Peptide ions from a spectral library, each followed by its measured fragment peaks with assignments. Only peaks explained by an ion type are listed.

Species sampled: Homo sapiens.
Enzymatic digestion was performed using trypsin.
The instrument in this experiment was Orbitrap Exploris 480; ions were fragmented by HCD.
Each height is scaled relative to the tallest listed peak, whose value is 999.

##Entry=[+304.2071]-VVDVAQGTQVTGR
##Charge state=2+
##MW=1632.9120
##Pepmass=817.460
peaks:
158.093 (int. 124) y1-NH3
175.119 (int. 350) y1
232.140 (int. 121) y2
269.125 (int. 147) internal QGT-H2O
287.135 (int. 300) internal QGT
305.214 (int. 573) cleaved tag
333.189 (int. 111) y3
376.288 (int. 279) a1
404.283 (int. 568) b1
618.380 (int. 502) b3
717.448 (int. 298) b4
788.483 (int. 117) b5
917.481 (int. 170) y9
1016.549 (int. 999) y10
1114.544 (int. 127) y11-NH3
1131.569 (int. 222) y11
1230.652 (int. 300) y12
//
Confidence: 99%

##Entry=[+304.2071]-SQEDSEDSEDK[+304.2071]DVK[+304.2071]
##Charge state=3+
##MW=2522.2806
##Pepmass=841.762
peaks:
305.215 (int. 583) cleaved tag
364.252 (int. 224) a1
392.246 (int. 298) b1
451.320 (int. 534) y1
520.304 (int. 287) b2
549.359 (int. 291) y4^2+
550.388 (int. 999) y2
665.414 (int. 260) y3
764.375 (int. 599) b4
987.460 (int. 278) b12^2+
1097.723 (int. 253) y4
1426.579 (int. 255) b10
//
Confidence: 99%